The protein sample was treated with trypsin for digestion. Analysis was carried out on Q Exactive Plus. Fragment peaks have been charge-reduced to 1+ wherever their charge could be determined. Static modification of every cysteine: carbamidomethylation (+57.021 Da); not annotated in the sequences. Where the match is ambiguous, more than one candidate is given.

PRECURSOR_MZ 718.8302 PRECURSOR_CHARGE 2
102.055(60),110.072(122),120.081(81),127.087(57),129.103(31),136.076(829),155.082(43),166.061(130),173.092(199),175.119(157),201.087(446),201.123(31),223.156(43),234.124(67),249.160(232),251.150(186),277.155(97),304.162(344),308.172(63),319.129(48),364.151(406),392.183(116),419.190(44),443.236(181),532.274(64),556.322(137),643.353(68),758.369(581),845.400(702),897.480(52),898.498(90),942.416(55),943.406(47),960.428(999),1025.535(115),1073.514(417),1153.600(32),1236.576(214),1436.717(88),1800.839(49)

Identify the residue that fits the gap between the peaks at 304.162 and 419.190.
The gap comes to 115.028. The residue that fits is aspartate (D), residue mass 115.027.

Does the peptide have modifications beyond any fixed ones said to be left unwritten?
Modifications to report: none.

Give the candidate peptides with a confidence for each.
#1 AEYLDSPELDER: 0.99

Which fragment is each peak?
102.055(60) imm. E,110.072(122) none,120.081(81) none,127.087(57) none,129.103(31) none,136.076(829) imm. Y,155.082(43) none,166.061(130) none,173.092(199) a_2+,175.119(157) y_1+,201.087(446) b_2+,201.123(31) none,223.156(43) none,234.124(67) none,249.160(232) internal YL-CO,251.150(186) none,277.155(97) internal YL,304.162(344) y_2+,308.172(63) none,319.129(48) none,364.151(406) b_3+,392.183(116) internal YLD,419.190(44) y_3+,443.236(181) none,532.274(64) y_4+,556.322(137) none,643.353(68) none,758.369(581) y_6+,845.400(702) y_7+,897.480(52) none,898.498(90) none,942.416(55) y_8-H2O+,943.406(47) y_8-NH3+,960.428(999) y_8+,1025.535(115) none,1073.514(417) y_9+,1153.600(32) none,1236.576(214) y_10+,1436.717(88) none,1800.839(49) none